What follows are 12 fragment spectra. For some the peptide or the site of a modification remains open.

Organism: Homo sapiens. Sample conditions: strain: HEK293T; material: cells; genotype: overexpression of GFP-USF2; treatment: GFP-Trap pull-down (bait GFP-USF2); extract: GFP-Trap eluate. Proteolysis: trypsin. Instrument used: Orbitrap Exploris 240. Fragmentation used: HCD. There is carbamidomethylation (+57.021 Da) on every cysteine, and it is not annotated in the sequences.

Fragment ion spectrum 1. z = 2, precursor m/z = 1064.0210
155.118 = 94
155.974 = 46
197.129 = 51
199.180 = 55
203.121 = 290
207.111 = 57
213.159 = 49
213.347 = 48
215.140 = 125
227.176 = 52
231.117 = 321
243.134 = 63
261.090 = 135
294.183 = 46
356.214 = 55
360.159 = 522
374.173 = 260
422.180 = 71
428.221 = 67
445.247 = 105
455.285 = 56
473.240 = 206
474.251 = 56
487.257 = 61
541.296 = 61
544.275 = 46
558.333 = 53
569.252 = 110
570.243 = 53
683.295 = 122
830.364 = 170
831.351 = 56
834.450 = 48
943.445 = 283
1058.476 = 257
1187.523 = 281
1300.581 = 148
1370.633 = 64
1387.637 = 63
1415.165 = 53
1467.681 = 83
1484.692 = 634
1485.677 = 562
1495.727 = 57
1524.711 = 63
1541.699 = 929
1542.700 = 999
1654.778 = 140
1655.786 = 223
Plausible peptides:
1. VMELLGPSLEDLFNFCSR (99%)
Elemental formula: C94H147N23O29S2; Precursor error: +4.6 ppm; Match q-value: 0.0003; Peptide ends: one end was not made by the enzyme; Order not fixed by the main ion series: V1-M2, C16-R18
Annotated peaks: y3 (422.180), y4 (569.252), y5 (683.295), y6 (830.364), y7 (943.445), y8 (1058.476), y9 (1187.523), y10 (1300.581), y11 (1387.637), y12 (1484.692), y13 (1541.699), y14 (1654.778), b2 (231.117), b3 (360.159), b4 (473.240), y12-NH3 (1467.681), a2 (203.121), a4 (445.247), int(LL-CO) (199.180), int(EL-CO) (215.140), int(LL) (227.176), int(EL) (243.134), int(ME) (261.090), int(MEL) (374.173), int(MELL) (487.257), y13 M+1 (1542.700), y14 M+1 (1655.786)

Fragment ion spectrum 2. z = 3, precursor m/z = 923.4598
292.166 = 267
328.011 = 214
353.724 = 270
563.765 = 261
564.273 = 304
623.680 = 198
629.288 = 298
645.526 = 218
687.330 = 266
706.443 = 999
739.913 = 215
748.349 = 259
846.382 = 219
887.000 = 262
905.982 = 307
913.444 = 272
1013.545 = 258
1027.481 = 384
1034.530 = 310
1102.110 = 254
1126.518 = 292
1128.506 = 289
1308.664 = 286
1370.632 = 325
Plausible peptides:
1. TERPDWQNVMLYVTAIYKYFET selected as M+1 (60%)
Annotated peaks: y5 (687.330), y8 (1034.530), b9 (1126.518), b9^2+ (563.765), b10^2+ (629.288), b11 (1370.632)

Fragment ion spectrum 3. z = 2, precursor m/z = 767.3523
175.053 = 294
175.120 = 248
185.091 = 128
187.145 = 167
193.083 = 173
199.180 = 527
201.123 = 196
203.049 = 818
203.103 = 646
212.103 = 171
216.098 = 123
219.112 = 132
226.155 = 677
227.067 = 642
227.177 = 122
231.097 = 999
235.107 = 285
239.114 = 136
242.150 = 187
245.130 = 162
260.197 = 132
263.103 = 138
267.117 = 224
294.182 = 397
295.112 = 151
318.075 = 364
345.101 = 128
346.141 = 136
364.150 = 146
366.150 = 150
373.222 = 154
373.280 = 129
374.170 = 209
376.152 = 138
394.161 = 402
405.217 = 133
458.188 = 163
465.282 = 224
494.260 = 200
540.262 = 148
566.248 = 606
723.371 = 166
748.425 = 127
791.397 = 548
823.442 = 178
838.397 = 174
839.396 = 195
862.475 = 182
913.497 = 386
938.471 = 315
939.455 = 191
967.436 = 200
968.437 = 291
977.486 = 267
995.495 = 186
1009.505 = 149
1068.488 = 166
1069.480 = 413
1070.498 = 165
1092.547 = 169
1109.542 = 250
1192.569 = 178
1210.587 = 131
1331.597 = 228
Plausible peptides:
1. TEYMAFPKPFESS (99%)
Elemental formula: C71H100N14O22S; Precursor error: +2.8 ppm; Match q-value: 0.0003; Peptide ends: one end was not made by the enzyme; Order not fixed by the main ion series: T1-E2, P7-K8, P9-E11
Annotated peaks: y2 (193.083), y5 (566.248), y7 (791.397), y8 (938.471), y9 (1009.505), b2 (231.097), b3 (394.161), b3-H2O (376.152), a2 (203.103), int(FES-H2O) (346.141), int(FES) (364.150), int(YMA) (366.150), int(FPK) (373.222), int(PFE) (374.170)

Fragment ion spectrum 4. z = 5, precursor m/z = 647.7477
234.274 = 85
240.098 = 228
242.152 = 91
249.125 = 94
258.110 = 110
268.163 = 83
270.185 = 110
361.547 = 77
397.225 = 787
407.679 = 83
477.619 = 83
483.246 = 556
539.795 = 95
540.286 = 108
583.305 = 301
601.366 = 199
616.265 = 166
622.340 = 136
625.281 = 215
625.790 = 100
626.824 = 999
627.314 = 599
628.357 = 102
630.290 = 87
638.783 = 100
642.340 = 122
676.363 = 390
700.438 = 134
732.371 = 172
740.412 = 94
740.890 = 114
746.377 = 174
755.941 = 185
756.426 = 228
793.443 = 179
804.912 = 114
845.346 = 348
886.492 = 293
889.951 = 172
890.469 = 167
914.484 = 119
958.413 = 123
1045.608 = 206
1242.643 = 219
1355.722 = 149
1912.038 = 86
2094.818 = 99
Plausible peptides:
1. LTAEIWKDVEGIVGLEQVSSLGDGPPGGRPR selected as M+2 (90%)
Elemental formula: C142H230N40O46; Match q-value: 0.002; Order not fixed by the main ion series: L1-G11, G14-L15, E16-Q17, G22-D23, G24-R31
Annotated peaks: y8 (793.443), y8^2+ (397.225), y10^2+ (483.246), y11^2+ (539.795), y12^2+ (583.305), y13^2+ (626.824), y14^2+ (676.363), y16^2+ (804.912), y18^2+ (889.951), b11 (1242.643), b12 (1355.722), y6-NH3 (622.340), y9-H2O (890.469), b3-H2O (268.163), int(EQ-H2O) (240.098), int(EQ) (258.110)

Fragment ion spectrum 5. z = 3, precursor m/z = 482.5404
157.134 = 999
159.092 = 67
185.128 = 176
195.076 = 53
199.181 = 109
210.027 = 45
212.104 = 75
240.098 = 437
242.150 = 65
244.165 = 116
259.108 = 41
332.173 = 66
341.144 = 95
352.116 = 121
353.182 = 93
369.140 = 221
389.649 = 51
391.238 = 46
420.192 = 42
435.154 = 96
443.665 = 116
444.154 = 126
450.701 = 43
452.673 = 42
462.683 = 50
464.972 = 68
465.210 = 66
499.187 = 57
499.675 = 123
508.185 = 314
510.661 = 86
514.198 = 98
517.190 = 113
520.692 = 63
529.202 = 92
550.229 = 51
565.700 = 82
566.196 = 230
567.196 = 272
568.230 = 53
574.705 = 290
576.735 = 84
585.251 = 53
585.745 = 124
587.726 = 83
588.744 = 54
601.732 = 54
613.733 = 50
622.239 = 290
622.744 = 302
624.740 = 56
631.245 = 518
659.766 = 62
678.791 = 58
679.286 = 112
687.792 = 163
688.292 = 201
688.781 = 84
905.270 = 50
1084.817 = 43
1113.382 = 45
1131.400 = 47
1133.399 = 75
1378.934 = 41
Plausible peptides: not identified

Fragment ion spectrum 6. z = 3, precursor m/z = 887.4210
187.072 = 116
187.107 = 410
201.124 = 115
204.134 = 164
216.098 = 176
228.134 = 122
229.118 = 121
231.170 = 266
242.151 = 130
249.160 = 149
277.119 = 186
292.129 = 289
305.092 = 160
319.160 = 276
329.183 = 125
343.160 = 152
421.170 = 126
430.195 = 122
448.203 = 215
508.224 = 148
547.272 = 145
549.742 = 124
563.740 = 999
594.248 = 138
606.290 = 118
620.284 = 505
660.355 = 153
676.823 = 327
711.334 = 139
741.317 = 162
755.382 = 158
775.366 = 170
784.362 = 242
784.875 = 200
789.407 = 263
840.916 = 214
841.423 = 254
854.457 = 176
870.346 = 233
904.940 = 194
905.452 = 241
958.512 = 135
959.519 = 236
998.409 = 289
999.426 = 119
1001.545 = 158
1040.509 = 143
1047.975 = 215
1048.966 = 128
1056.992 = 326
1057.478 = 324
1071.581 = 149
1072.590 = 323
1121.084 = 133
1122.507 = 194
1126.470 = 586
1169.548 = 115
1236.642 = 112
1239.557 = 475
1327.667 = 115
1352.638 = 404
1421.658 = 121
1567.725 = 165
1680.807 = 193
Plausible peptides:
1. MTSHHFEGAQILSQLQCSGMVSVL (99%)
Elemental formula: C113H182N32O36S3; Precursor error: -5.4 ppm; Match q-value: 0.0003; Peptide ends: one end was not made by the enzyme; Order not fixed by the main ion series: M1-H5, G8-A9, S13-Q14, C17-G19, V21-S22, V23-L24
Annotated peaks: y2 (231.170), b5 (594.248), b6 (741.317), b7 (870.346), b9 (998.409), b10 (1126.470), b10^2+ (563.740), b11 (1239.557), b11^2+ (620.284), b12 (1352.638), b12^2+ (676.823), b14 (1567.725), b14^2+ (784.362), b15 (1680.807), b15^2+ (840.916), b16^2+ (904.940), b19^2+ (1056.992), b20^2+ (1122.507), b13-H2O (1421.658), b13-H2O^2+ (711.334), b14-H2O^2+ (775.366), b19-H2O^2+ (1047.975), a3 (292.129), int(EG) (187.072), int(VS) (187.107), int(LS) (201.124), int(SQ) (216.098), int(QI) (242.151), int(FE) (277.119), int(CSG) (305.092), int(LSQ) (329.183), b15^2+ M+1 (841.423)

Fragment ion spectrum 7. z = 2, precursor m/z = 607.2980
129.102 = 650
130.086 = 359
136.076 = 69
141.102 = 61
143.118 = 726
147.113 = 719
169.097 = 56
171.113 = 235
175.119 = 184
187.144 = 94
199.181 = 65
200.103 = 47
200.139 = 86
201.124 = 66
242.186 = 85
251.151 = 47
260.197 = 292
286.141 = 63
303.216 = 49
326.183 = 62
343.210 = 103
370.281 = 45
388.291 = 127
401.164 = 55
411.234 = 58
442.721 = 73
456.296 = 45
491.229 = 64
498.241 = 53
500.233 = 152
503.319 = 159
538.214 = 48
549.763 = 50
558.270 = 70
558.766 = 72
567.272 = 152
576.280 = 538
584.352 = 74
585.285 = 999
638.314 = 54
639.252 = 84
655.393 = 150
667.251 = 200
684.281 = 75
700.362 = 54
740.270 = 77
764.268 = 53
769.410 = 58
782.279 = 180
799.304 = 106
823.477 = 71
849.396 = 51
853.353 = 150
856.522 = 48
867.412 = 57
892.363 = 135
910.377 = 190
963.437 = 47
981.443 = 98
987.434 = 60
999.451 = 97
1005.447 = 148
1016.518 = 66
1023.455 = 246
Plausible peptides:
1. TIDDLEDKLK + an aluminium ion in place of three protons (+23.958 Da) (site open) (90%)
Annotated peaks: y1 (147.113), y2 (260.197), y3 (388.291), y4 (503.319), y6 (769.410), y7^2+ (442.721), y8 (999.451), y8^2+ (500.233), b5 (558.270), y1-H2O (129.102), y1-NH3 (130.086), y2-H2O (242.186), y3-H2O (370.281), y5-H2O (638.314), y7-NH3 (867.412), y8-H2O (981.443), y8-H2O^2+ (491.229), a2 (187.144)

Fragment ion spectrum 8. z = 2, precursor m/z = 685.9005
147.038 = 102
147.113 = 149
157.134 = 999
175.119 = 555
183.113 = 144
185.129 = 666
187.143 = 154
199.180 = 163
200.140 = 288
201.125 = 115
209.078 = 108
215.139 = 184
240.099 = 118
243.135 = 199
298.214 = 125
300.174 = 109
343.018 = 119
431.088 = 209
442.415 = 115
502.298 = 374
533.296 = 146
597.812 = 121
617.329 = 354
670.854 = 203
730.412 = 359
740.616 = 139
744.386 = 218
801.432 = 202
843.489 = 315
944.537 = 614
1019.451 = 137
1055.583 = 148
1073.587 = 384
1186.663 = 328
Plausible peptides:
1. ALLETLLDLVDR (99%)
Elemental formula: C61H107N15O20; Precursor error: +3.5 ppm; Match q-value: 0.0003; Peptide ends: one end was not made by the enzyme; Order not fixed by the main ion series: A1-L2, L9-D11
Annotated peaks: y1 (175.119), y4 (502.298), y5 (617.329), y6 (730.412), y7 (843.489), y8 (944.537), y9 (1073.587), y10 (1186.663), b2 (185.129), b3 (298.214), y9-H2O (1055.583), a2 (157.134), int(TL-CO) (187.143), int(TL) (215.139), int(LE) (243.135)

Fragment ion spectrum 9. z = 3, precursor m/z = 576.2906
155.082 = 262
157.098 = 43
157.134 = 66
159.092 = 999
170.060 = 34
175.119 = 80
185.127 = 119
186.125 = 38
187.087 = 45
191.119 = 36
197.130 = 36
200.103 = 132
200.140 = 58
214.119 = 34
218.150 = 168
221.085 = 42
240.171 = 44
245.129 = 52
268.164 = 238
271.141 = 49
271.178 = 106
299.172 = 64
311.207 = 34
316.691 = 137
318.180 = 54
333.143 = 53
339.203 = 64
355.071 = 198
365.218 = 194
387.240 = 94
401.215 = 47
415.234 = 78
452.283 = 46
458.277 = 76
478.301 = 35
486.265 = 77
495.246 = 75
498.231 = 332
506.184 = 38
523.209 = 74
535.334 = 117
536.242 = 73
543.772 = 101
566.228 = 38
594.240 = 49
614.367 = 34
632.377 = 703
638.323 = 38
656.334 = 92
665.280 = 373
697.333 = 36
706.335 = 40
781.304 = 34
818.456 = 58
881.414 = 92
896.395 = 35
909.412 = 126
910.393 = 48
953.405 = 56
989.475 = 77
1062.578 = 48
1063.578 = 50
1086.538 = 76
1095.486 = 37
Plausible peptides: no peptide assigned

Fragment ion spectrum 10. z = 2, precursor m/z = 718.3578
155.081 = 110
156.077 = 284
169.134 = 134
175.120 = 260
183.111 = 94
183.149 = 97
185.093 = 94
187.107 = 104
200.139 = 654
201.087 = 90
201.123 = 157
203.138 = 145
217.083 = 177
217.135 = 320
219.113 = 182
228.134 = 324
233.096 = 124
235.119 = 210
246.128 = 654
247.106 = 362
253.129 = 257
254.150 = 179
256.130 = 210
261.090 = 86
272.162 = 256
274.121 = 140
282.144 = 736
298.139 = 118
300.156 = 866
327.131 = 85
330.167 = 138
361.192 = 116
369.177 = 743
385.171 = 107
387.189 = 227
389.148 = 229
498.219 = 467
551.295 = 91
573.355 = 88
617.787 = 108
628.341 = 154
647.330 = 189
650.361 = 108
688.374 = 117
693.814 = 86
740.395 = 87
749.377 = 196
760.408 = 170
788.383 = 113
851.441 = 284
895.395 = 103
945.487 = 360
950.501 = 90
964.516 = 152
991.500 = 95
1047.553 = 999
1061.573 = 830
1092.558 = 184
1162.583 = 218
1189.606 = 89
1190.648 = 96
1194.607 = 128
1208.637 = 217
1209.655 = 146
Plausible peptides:
1. CLDPVYDVIWR (99%)
Elemental formula: C66H98N16O18S; Precursor error: +3.1 ppm; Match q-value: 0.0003; Peptide ends: one end was not made by the enzyme; Order not fixed by the main ion series: C1-L2, V8-I9
Annotated peaks: y1 (175.120), y2 (361.192), y4 (573.355), y5 (688.374), y6 (851.441), y7 (950.501), y8 (1047.553), y9 (1162.583), b2 (274.121), b3 (389.148), a2 (246.128)

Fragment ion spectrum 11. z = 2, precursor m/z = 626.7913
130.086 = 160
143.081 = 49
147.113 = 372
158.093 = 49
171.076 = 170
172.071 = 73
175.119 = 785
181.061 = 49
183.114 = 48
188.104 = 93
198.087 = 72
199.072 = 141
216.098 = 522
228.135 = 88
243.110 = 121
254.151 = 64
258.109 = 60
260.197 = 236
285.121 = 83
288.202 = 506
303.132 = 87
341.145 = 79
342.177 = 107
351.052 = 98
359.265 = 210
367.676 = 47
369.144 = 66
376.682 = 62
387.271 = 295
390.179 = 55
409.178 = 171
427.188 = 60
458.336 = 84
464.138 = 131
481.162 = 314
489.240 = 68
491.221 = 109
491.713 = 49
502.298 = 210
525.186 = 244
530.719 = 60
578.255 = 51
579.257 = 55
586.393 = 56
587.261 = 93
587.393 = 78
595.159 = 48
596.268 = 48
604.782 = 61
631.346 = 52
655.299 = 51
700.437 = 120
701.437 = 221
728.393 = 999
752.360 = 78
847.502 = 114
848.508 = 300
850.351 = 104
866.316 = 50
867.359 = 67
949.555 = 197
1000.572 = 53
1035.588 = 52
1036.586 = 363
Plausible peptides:
1. LNGTDPEDVIR, carrying an aluminium ion in place of three protons (+23.958 Da) at an undetermined site (90%)
Annotated peaks: y1 (175.119), y2 (288.202), y3 (387.271), y4 (502.298), y5 (631.346), y6 (728.393), b2 (228.135), b5 (525.186), b8 (866.316), y1-NH3 (158.093), y7-NH3 (850.351)

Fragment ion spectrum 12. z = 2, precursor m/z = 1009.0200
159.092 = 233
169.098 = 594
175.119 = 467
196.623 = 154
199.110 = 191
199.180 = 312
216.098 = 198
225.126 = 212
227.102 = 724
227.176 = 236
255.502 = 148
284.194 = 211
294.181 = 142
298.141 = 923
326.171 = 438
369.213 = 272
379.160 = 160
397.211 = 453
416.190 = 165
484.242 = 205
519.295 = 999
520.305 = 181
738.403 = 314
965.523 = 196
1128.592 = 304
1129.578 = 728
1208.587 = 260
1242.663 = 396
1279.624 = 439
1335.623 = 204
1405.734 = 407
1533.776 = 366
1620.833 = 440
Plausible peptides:
1. APEVSQYIYQ(+0.98)VYDSILK (70%)
Annotated peaks: y6 (738.403), y9 (1129.578), y10 (1242.663), y11 (1405.734), y12 (1533.776), y13 (1620.833), b2 (169.098), b3 (298.141), b4 (397.211), b5 (484.242), b11 (1279.624), a4 (369.213), int(PE-CO) (199.110), int(IL-CO) (199.180), int(SQ) (216.098), int(PE) (227.102), int(IL) (227.176), int(PEV) (326.171), int(SQY) (379.160)